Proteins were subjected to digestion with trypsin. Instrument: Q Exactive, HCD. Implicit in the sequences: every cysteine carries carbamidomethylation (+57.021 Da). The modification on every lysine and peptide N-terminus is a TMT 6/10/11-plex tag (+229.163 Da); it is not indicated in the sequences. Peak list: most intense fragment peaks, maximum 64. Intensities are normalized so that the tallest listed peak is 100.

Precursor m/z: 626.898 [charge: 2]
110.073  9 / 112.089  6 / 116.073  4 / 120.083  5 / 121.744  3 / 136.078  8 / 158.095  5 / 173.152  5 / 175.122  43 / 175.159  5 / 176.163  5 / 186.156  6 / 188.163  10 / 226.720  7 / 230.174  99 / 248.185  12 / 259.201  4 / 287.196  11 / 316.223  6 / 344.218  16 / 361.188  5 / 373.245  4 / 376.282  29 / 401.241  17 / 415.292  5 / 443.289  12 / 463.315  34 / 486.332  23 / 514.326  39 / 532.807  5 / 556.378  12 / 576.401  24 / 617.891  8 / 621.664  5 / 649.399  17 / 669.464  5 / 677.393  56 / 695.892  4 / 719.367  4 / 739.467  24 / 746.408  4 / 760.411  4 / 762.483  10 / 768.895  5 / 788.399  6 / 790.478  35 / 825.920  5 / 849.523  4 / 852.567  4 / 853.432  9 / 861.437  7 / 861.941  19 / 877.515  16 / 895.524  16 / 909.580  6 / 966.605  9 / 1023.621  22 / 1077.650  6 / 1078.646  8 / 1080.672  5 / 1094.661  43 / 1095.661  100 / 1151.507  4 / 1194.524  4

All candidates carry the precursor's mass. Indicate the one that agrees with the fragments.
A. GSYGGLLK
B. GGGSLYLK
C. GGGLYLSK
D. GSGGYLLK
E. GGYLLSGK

Option C. Compare the matched b and y ions: 4 for A, 8 for B, 13 for C, 4 for D and 6 for E.

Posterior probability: 0.99
Fragment assignments:
* 230.174 = whole tag
* 677.393 = b5
* 514.326 = b4
* 790.478 = b6
* 463.315 = y2
* 376.282 = y1
* 739.467 = y4
* 576.401 = y3
* 486.332 = a4
* 401.241 = b3
* 649.399 = a5
* 877.515 = b7
* 344.218 = b2
* 287.196 = b1
* 762.483 = a6
* 966.605 = y7
* 617.891 = parent-H2O++
* 136.078 = imm(Y)
* 316.223 = a2
* 909.580 = y6
* 849.523 = a7
* 259.201 = a1
* 373.245 = a3